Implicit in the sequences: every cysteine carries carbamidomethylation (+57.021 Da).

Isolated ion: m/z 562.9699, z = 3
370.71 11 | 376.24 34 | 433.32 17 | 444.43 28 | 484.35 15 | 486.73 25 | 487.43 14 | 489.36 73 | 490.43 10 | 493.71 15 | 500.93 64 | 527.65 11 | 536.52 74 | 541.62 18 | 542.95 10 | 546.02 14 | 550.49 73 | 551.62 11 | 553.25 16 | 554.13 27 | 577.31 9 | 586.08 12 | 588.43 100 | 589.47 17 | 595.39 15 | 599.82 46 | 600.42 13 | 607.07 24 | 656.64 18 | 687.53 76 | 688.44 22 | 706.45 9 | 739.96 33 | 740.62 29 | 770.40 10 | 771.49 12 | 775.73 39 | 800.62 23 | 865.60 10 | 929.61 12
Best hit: HANSGKYEIVVLSNR
Match confidence: confident
Modified residues: none | Chemical formula: C73H119N23O23 | Monoisotopic mass: 1685.8849 Da | Intensity explained: 64% | Measured neutral mass: 1685.888 Da | Order taken from the database: N3-K6, S13-R15
Fragment annotation:
* 376.24 = y3
* 489.36 = y4
* 588.43 = y5
* 687.53 = y6
* 800.62 = y7
* 929.61 = y8
* 739.96 = y13^2+
* 775.73 = y14^2+
* 595.39 = b6
* 444.43 = b8^2+
* 500.93 = b9^2+
* 550.49 = b10^2+
* 599.82 = b11^2+
* 656.64 = b12^2+
* 370.71 = b7-H2O^2+
* 490.43 = y4 isotope
* 589.47 = y5 isotope
* 688.44 = y6 isotope

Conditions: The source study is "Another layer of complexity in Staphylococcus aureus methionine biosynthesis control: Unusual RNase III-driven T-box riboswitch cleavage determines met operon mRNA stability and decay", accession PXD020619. Biological source: Staphylococcus aureus subsp. aureus str. Newman. Proteins were proteolysed with trypsin. The spectra were recorded with CID fragmentation. Low-resolution MS/MS; allow 0.5 m/z on fragment masses.